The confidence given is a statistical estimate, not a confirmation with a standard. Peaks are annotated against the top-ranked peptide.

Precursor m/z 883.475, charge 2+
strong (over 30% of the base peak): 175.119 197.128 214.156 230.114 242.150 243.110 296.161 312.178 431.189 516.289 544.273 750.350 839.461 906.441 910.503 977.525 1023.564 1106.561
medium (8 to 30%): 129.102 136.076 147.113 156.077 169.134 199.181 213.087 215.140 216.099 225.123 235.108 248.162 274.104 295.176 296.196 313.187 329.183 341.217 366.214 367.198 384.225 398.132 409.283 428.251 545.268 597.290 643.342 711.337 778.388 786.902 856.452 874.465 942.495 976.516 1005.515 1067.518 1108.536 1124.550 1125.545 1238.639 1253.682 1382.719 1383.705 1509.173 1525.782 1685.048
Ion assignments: y1 +H (156.077), y2 +S (243.110), y4 +ST (431.189), y5 +L (544.273), y6 +V (643.342), y8 +PV (839.461), y9 +A (910.503), y12 +TEL (1253.682), y13 +E (1382.719), b2 +QL (242.150), b3 +A (313.187), b4 +A (384.225), b8 (856.452), b2-NH3 (225.123), b3-H2O (295.176), b3-NH3 (296.161), b4-H2O (366.214), b4-NH3 (367.198), b6-NH3 (597.290), a2 (214.156), precursor-H2O(2+) (874.465), int PV-CO (169.134), int PV (197.128), int PVV (296.196), int PVVL (409.283)
Putative peptide: QLAAETELAPVVLSTSH - almost certain
Elemental formula: C77H128N20O27; Theoretical neutral mass: 1764.9258 Da; Explained intensity: 46%; Bond coverage: 11 of 16; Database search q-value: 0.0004; Precursor neutral mass: 1764.935 Da; Residues the ladder does not order: Q1-L2, T6-L8, P10-V11, S14-T15

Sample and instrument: The proteins had been digested by trypsin. Fragment ions were generated by HCD.